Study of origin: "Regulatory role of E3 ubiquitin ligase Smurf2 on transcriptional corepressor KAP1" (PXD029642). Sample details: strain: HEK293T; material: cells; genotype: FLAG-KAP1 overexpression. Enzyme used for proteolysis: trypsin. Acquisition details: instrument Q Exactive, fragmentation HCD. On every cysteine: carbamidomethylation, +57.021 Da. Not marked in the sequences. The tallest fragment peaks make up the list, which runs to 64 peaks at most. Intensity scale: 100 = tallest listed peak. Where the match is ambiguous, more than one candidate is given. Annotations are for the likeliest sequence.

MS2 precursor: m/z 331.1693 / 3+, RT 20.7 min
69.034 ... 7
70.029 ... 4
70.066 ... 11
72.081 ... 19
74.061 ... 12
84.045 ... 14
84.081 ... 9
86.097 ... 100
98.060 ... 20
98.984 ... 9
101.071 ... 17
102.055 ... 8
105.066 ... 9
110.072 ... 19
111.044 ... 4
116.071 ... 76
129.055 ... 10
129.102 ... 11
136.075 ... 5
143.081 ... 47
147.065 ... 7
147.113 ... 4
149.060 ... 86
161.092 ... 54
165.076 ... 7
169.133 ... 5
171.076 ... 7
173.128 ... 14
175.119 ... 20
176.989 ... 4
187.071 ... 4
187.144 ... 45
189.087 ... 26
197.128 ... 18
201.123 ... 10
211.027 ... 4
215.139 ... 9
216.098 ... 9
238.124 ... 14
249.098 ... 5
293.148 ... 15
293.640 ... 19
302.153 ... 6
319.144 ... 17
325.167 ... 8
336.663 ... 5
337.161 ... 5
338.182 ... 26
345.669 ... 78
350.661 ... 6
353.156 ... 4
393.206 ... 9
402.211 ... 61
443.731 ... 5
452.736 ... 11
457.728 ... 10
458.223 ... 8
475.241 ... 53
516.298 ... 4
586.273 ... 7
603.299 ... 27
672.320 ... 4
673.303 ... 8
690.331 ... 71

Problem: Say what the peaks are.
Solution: y1+ at 175.119; y2+ at 338.182; y3+ at 475.241; y3++ at 238.124; y4+ at 603.299; y4++ at 302.153; y5+ at 690.331; y5++ at 345.669; y6++ at 402.211; y7++ at 452.736; b2+ at 189.087; y4-NH3+ at 586.273; y4-NH3++ at 293.640; y5-H2O+ at 672.320; y5-NH3+ at 673.303; y5-H2O++ at 336.663; y6-H2O++ at 393.206; y7-H2O++ at 443.731; b2-H2O+ at 171.076; a2+ at 161.092; p-H2O+++ at 325.167; internal-LS-CO at 173.128; internal-TL-CO at 187.144; internal-TL-H2O at 197.128; internal-LS at 201.123; internal-TL at 215.139; internal-SQ at 216.098; internal-SQH at 353.156; immonium T at 74.061; immonium Q-NH3 at 84.045; immonium L/I at 86.097; immonium Q at 101.071; immonium H at 110.072; immonium Y at 136.075

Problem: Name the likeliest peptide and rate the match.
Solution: STLSQHYR
Estimated probability: 99%

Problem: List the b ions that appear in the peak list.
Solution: b2.

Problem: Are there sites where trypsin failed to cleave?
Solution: No site was missed.